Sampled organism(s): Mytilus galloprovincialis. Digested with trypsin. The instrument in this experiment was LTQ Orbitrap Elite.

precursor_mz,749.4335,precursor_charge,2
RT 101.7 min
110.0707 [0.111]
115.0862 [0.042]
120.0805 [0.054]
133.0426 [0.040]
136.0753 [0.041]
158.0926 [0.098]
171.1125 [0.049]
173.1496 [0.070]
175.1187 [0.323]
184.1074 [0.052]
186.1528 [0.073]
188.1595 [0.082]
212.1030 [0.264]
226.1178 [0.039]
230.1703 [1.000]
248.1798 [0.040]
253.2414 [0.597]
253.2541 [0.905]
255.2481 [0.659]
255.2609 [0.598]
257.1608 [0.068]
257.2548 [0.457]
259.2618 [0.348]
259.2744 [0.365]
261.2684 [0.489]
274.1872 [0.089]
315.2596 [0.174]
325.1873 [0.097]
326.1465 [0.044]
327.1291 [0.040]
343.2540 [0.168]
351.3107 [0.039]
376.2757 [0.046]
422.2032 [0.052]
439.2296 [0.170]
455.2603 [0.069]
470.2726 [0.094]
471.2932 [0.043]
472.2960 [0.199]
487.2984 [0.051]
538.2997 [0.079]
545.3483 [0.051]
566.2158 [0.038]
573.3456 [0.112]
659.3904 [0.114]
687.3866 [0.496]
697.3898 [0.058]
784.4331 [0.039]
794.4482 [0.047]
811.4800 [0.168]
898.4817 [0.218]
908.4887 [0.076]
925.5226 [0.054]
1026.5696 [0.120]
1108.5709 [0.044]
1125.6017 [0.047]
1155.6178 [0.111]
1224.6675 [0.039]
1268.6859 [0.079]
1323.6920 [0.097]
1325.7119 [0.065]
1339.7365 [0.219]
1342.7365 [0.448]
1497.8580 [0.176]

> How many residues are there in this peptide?
The peptide is 11 residues long.

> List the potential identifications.
[+229.1629]-LETNPNLNVVR - very high, 99%

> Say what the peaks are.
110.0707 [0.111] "unassigned"
115.0862 [0.042] "unassigned"
120.0805 [0.054] "unassigned"
133.0426 [0.040] "unassigned"
136.0753 [0.041] "unassigned"
158.0926 [0.098] "y1-NH3"
171.1125 [0.049] "unassigned"
173.1496 [0.070] "unassigned"
175.1187 [0.323] "y1"
184.1074 [0.052] "unassigned"
186.1528 [0.073] "unassigned"
188.1595 [0.082] "unassigned"
212.1030 [0.264] "unassigned"
226.1178 [0.039] "unassigned"
230.1703 [1.000] "tag ion"
248.1798 [0.040] "unassigned"
253.2414 [0.597] "unassigned"
253.2541 [0.905] "unassigned"
255.2481 [0.659] "unassigned"
255.2609 [0.598] "unassigned"
257.1608 [0.068] "y2-NH3"
257.2548 [0.457] "unassigned"
259.2618 [0.348] "unassigned"
259.2744 [0.365] "unassigned"
261.2684 [0.489] "unassigned"
274.1872 [0.089] "y2"
315.2596 [0.174] "a1"
325.1873 [0.097] "internal-PNL"
326.1465 [0.044] "internal-NPN"
327.1291 [0.040] "unassigned"
343.2540 [0.168] "b1"
351.3107 [0.039] "unassigned"
376.2757 [0.046] "unassigned"
422.2032 [0.052] "unassigned"
439.2296 [0.170] "internal-NPNL"
455.2603 [0.069] "unassigned"
470.2726 [0.094] "y4-NH3"
471.2932 [0.043] "unassigned"
472.2960 [0.199] "b2"
487.2984 [0.051] "y4"
538.2997 [0.079] "internal-PNLNV"
545.3483 [0.051] "a3"
566.2158 [0.038] "unassigned"
573.3456 [0.112] "b3"
659.3904 [0.114] "a4"
687.3866 [0.496] "b4"
697.3898 [0.058] "unassigned"
784.4331 [0.039] "b5"
794.4482 [0.047] "y7-NH3"
811.4800 [0.168] "y7"
898.4817 [0.218] "b6"
908.4887 [0.076] "y8-NH3"
925.5226 [0.054] "y8"
1026.5696 [0.120] "y9"
1108.5709 [0.044] "unassigned"
1125.6017 [0.047] "b8"
1155.6178 [0.111] "y10"
1224.6675 [0.039] "b9"
1268.6859 [0.079] "unassigned"
1323.6920 [0.097] "unassigned"
1325.7119 [0.065] "unassigned"
1339.7365 [0.219] "unassigned"
1342.7365 [0.448] "unassigned"
1497.8580 [0.176] "prec"